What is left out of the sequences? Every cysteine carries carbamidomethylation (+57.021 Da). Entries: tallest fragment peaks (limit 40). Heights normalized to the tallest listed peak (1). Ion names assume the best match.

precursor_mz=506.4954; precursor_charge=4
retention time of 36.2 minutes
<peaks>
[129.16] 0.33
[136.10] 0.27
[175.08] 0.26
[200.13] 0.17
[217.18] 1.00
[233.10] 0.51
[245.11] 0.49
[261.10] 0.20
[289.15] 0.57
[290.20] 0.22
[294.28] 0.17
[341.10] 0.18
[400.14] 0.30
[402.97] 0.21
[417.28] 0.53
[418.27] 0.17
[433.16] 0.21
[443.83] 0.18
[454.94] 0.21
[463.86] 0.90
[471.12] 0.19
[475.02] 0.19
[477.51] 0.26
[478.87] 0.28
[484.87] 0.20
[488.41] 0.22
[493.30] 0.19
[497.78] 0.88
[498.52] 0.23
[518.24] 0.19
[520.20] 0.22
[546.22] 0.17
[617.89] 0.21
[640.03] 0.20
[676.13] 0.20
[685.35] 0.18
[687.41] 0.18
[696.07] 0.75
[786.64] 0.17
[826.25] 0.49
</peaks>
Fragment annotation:
b2: 129.16
imm Y: 136.10
y1: 175.08
y3: 289.15
y4: 417.28
y4 M+1: 418.27
b9-H2O^2+: 475.02
y5: 546.22
y13^2+: 696.07
y15^2+: 826.25
Proposed peptide: GAPFPYPVHHTMAAEQGGR
Probability correct: 0.90
Chemical formula: C90H131N27O25S | Theoretical neutral mass: 2021.9530 Da | Mass error: -0.3 ppm | Intensity explained: 29% | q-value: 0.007 | Measured neutral mass: 2021.952 Da | Residues the ladder does not order: G1-A2, P3-F4, P5-Y6, P7-A14

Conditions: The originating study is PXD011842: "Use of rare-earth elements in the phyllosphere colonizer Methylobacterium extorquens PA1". Sample species: Methylorubrum extorquens PA1. Proteolysis: trypsin. Spectra from Orbitrap Fusion, fragmentation method HCD. Expect fragment mass errors of up to 0.5 m/z.